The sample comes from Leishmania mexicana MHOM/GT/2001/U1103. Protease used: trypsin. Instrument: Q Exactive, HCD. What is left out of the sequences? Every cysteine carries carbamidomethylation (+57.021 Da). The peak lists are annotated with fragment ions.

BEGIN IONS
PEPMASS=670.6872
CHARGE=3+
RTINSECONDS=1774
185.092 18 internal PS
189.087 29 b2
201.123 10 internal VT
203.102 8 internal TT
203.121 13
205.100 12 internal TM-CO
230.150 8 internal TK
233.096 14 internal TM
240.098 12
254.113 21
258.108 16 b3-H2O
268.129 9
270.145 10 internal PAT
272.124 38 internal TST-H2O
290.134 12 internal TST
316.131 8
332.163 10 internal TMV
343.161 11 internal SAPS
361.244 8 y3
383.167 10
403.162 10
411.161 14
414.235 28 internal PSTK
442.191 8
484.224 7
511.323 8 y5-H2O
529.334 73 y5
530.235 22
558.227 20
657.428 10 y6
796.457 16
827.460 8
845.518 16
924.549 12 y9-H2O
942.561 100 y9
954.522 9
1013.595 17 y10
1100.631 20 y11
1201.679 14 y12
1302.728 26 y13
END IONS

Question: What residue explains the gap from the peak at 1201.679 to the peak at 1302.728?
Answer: Observed difference: 101.049. Matching residue: threonine (T). Residue mass: 101.048.

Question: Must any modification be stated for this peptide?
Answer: No modifications to list.

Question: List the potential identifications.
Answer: STSTTMVTTSAPSTKPATLK
How sure: confident, 99%
Alternatives: -

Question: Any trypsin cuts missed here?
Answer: There are none.